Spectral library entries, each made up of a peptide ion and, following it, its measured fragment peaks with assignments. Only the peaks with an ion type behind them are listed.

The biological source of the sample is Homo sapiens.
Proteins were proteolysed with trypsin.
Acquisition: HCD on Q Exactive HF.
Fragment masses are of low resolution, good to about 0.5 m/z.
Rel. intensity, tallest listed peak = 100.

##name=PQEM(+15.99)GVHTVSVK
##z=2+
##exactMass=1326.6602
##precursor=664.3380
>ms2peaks
129.18; 53 y1-H2O
147.09; 74 y1
198.19; 49 a2
226.18; 100 b2
246.21; 24 y2
333.28; 54 y3
355.28; 39 b3
398.25; 33 b7++
432.30; 29 y4
484.24; 26 b4-H2O
498.22; 23 b9++
541.44; 20 b5-H2O
630.36; 21 a6
670.37; 38 y6
826.57; 33 y8
1102.46; 23 y10
$$$$
Confidence: 0.99

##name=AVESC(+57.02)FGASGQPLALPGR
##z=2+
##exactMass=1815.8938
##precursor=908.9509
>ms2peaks
143.16; 26 a2
171.10; 30 b2
175.16; 24 y1
282.18; 18 b3-H2O
300.12; 11 b3
312.25; 23 y3-NH3
329.20; 100 y3
359.12; 22 a4
387.25; 13 b4
442.28; 43 y4
513.38; 15 y5
723.39; 61 y7
995.57; 45 y10
1066.63; 18 y11
1123.58; 60 y12
1124.55; 9 y12 M+1
1270.67; 36 y13
1430.62; 20 y14
$$$$
Confidence: 0.99

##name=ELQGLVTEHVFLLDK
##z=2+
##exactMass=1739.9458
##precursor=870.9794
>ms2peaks
147.14; 40 y1
215.16; 100 a2
225.14; 38 b2-H2O
243.13; 24 b2
262.18; 67 y2
353.14; 84 b3-H2O
375.20; 47 y3
410.16; 75 b4-H2O
428.16; 31 b4
488.28; 33 y4
513.26; 25 a5
635.40; 60 y5
713.31; 26 a7
734.38; 31 y6
1101.50; 45 y9
1102.61; 27 y9 M+1
1200.64; 35 y10
1201.59; 25 y10 M+1
1370.69; 24 y12
$$$$
Confidence: 0.99

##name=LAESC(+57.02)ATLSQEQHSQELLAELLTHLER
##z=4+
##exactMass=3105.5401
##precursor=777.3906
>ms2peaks
157.09; 72 y1-H2O or a2
175.22; 44 y1
185.16; 86 b2
286.10; 28 a3 or y2-H2O
314.18; 40 b3
328.27; 38 y5++
417.24; 33 y3
554.30; 54 y4
655.29; 92 y5
768.44; 100 y6
881.55; 47 y7
895.04; 36 y15++
1010.61; 73 y8
1023.57; 30 y17++
1081.56; 88 y9
1082.71; 46 y9 M+1
1131.29; 83 y19++
1194.67; 49 y10
$$$$
Confidence: 0.99